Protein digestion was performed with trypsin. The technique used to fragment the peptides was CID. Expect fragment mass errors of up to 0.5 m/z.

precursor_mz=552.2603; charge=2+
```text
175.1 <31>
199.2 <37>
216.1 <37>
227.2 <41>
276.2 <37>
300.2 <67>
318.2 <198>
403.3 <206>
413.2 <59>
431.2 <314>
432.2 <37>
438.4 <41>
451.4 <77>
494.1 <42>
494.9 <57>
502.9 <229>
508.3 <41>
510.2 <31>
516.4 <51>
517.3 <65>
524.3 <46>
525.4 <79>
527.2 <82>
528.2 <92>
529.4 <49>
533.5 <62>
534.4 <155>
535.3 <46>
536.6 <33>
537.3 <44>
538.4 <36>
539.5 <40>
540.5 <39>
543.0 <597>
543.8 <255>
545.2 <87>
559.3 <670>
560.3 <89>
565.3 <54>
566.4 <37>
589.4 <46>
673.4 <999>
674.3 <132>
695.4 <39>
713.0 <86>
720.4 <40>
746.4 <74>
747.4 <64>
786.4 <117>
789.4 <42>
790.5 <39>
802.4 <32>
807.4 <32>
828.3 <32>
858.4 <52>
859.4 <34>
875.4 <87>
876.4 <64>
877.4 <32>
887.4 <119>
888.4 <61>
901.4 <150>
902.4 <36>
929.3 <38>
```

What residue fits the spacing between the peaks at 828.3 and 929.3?
The peaks are 101.0 apart, matching threonine (T) with residue mass 101.0.

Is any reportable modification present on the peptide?
The answer is no.

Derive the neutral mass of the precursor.
M = (m/z − 1.00728) × 2 = 1102.506 Da.

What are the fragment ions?
276.2 [y2], 559.3 [y4], 673.4 [y5], 786.4 [y6], 901.4 [y7], 318.2 [b3], 431.2 [b4], 545.2 [b5], 828.3 [b7], 929.3 [b8], 300.2 [b3-H2O], 413.2 [b4-H2O], 527.2 [b5-H2O], 528.2 [b5-NH3], 543.0 [parent-H2O++], 432.2 [b4 iso1], 560.3 [y4 iso1], 674.3 [y5 iso1], 902.4 [y7 iso1]

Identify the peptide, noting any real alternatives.
  DSDINPWTR	near certain

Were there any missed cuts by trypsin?
No, none.

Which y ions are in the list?
y2, y4, y5, y6 and y7.

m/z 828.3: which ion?
The peak at m/z 828.3 is assigned to b7, which represents the first 7 residues (DSDINPW), charge 1+.

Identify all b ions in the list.
b3, b4, b5, b7 and b8.